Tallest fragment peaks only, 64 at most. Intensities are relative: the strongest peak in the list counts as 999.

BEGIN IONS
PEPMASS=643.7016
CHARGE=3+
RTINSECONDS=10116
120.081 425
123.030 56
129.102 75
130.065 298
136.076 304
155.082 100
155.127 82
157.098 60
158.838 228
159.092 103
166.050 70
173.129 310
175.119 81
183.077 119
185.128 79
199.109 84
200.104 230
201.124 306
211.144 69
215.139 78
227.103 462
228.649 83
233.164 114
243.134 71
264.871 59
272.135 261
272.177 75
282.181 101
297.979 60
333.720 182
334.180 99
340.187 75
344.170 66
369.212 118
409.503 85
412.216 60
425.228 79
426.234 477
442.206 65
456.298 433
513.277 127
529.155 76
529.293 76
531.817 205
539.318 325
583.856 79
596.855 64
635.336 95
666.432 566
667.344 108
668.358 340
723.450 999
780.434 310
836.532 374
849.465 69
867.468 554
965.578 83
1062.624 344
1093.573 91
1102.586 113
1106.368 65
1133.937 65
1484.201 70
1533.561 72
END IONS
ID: RN(+0.98)ALGPGLSPELGPLPALR
Estimated confidence: very high, 99%
Other contenders: none close
Formula: C86H145N25O25; Theoretical neutral mass: 1928.0843 Da; Mass error: -0.7 ppm; Intensity explained: 59%; Cleavages seen: 11 of 18; Protein match: Leucine-rich repeat-containing protein 47 (LRRC47, Q8N1G4); Measured neutral mass: 1928.083 Da
Peak labels: y1 = 175.119 | y4 = 456.298 | y4²⁺ = 228.649 | y6 = 666.432 | y6²⁺ = 333.720 | y7 = 723.450 | y8 = 836.532 | y9 = 965.578 | y10 = 1062.624 | y10²⁺ = 531.817 | b2 = 272.135 | b5 = 513.277 | b7 = 667.344 | b7²⁺ = 334.180 | b8 = 780.434 | b9 = 867.468 | b11 = 1093.573 | b9-H2O = 849.465 | b9-H2O²⁺ = 425.228 | GP internal = 155.082 | LS-CO internal = 173.129 | AL internal = 185.128 | PE-CO internal = 199.109 | LS internal = 201.124 | PL internal = 211.144 | EL-CO internal = 215.139 | PE internal = 227.103 | EL internal = 243.134 | LPA internal = 282.181 | PEL internal = 340.187

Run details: Origin (species): Homo sapiens. Protein digestion was performed with trypsin. The data were collected using HCD fragmentation.